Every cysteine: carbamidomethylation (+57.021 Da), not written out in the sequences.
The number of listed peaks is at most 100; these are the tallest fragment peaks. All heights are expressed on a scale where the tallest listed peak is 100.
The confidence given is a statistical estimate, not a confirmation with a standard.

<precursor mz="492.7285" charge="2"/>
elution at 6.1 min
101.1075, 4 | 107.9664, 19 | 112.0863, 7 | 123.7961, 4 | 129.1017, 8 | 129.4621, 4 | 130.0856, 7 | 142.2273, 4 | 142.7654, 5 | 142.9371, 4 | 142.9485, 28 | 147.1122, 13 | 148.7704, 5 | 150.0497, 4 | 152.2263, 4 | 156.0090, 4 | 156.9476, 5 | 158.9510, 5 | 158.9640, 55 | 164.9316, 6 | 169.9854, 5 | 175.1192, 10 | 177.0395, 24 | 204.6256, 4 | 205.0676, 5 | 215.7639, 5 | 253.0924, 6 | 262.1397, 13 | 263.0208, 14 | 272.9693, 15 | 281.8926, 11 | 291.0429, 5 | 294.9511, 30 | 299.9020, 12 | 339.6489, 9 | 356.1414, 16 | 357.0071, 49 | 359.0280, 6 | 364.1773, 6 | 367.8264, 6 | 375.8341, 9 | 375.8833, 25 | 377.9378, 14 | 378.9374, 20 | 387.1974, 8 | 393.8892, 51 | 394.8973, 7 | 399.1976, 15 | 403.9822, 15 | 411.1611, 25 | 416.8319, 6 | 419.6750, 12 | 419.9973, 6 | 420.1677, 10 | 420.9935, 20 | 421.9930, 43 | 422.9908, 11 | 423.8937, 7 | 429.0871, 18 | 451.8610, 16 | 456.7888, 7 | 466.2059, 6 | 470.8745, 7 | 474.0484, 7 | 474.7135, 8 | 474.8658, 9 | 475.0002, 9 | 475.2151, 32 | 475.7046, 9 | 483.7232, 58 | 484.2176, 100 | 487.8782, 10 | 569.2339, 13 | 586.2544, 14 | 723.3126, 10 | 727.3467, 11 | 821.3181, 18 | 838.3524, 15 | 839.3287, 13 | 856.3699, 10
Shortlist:
- QEGRDHDK - more likely than not, 80%
Ions assigned: 147.1122 is y1+, 262.1397 is y2+, 399.1976 is y3+, 727.3467 is y6+, 364.1773 is y6++, 586.2544 is b5+, 723.3126 is b6+, 838.3524 is b7+, 419.6750 is b7++, 129.1017 is y1-H2O+, 130.0856 is y1-NH3+, 569.2339 is b5-NH3+, 821.3181 is b7-NH3+, 411.1611 is b7-NH3++, 483.7232 is parent-H2O++, 484.2176 is parent-NH3++, 101.1075 is imm(K), 112.0863 is imm(R-NH3)

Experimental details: The sample is from Homo sapiens. Sample conditions: material: sperm; extract: acid-extracted protamines, gel bands of protamine 1 and 2. The protease here was trypsin. The mass spectrometer was Orbitrap Fusion Lumos.